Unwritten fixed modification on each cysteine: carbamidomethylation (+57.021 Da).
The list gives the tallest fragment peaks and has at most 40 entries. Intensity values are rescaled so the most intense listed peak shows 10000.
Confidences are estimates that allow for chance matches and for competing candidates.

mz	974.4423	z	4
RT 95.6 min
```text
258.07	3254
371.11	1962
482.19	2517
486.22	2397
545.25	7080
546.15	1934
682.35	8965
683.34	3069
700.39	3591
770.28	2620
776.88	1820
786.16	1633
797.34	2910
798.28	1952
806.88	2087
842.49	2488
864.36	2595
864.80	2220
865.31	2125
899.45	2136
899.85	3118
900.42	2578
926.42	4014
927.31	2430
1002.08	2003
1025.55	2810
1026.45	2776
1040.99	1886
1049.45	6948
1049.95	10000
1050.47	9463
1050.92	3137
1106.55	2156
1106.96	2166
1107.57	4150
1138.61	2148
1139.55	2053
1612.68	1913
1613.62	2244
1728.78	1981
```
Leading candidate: GSEAHCKPVASQACSINPCLN(deam)GGSCLLVEDHPLCR
How sure: 85%
Alternative assignments: other 15%
Modified residues: deamidation on N21
Chemical formula: C158H256N50O55S5
Intensity explained: 59%
Bond coverage: 13 of 34
Source protein: Coagulation factor XII (F12, Q80YC5)
Taxon: Mus musculus
Observed mass: 3893.740 Da
Residues the ladder does not order: G1-H5, C6-K7, P8-S15, P18-L20, G22-L26, P32-R35
Assigned peaks: 1049.95: y18++; 682.35: y5; 545.25: y4; 1107.57: b11-NH3; 926.42: y7; 700.39: y18+++; 899.85: b17++; 683.34: y5 isotope; 797.34: y6; 1025.55: y8; 770.28: b7; 864.36: y15++; 482.19: b5; 842.49: b16++; 927.31: y7 isotope; 1613.62: y14 isotope; 1106.96: y19++; 1138.61: y9; 806.88: y14++; 546.15: y4 isotope; 1612.68: y14; 786.16: b15++

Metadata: The sample was prepared from Mus musculus. Digestion protease: trypsin. Expect fragment mass errors of up to 0.5 m/z.